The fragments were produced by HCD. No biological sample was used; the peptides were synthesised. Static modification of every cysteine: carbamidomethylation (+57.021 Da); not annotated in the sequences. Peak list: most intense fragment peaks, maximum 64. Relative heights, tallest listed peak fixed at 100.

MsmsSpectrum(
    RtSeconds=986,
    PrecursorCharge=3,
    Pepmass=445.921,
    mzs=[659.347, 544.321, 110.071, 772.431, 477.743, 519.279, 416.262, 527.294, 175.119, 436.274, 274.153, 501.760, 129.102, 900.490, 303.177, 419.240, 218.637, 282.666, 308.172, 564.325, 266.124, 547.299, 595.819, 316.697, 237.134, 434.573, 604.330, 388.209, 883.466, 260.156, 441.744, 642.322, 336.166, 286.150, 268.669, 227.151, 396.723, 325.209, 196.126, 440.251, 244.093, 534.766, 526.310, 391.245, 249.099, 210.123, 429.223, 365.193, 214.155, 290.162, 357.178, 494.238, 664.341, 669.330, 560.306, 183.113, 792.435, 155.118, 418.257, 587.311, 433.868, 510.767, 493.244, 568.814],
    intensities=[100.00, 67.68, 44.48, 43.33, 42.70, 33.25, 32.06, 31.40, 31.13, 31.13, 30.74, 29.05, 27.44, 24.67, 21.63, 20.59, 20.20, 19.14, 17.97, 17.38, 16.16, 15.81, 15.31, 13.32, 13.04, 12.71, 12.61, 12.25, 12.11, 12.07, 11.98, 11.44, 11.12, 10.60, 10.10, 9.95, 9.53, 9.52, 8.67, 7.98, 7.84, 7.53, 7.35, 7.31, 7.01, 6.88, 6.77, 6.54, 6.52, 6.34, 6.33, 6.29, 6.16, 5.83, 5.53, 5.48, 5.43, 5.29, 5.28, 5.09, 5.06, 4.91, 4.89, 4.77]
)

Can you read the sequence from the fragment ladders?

Precursor (3+) at m/z 445.921: neutral mass 1334.741 Da.

Reading from the C-terminal end, the y series starts at water plus a proton (19.018):
y1 175.119: +156.101 = R
y2 303.177: +128.058 = Q
y3 416.262: +113.085 = L/I
y4 544.321: +128.059 = Q
y5 659.347: +115.026 = D
y6 772.431: +113.084 = L/I
y7 900.490: +128.059 = Q
Interval from the last y ion to the full peptide (MH+): 435.26 = an unassigned stretch

Take a proton (1.007) as the start and read the b series from the N-terminus:
b ion 564.325: +563.318 = an unassigned stretch
b ion 792.435: +228.110 = maybe D + L/I, or E + V, or M + P; order not shown

Sequence with mass gaps: <gap 435.26>QLDQLQR. Leu and Ile weigh the same, so both are written L.

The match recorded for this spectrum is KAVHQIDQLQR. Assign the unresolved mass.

Gap 435.26 -> KAVH (435.259)
Total: 1334.742 Da calculated, 1334.741 Da from the precursor.

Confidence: 0.99
Labelled peaks: {"175.119": "y1", "303.177": "y2", "416.262": "y3", "544.321": "y4", "659.347": "y5", "772.431": "y6", "900.490": "y7", "519.279": "y8^2", "568.814": "y9^2", "604.330": "y10^2", "218.637": "b4^2", "564.325": "b5", "282.666": "b5^2", "792.435": "b7", "396.723": "b7^2", "286.150": "y2-NH3", "526.310": "y4-H2O", "527.294": "y4-NH3", "642.322": "y5-NH3", "883.466": "y7-NH3", "441.744": "y7-H2O^2", "510.767": "y8-NH3^2", "595.819": "y10-NH3^2", "183.113": "b2-NH3", "418.257": "b4-H2O", "419.240": "b4-NH3", "210.123": "b4-NH3^2", "547.299": "b5-NH3", "274.153": "b5-NH3^2", "388.209": "b7-NH3^2", "440.251": "precursor-NH3^3", "237.134": "internal VH", "244.093": "internal DQ", "266.124": "internal HQ", "308.172": "internal AVH", "357.178": "internal QID", "365.193": "internal VHQ", "494.238": "internal HQID", "110.071": "imm H"}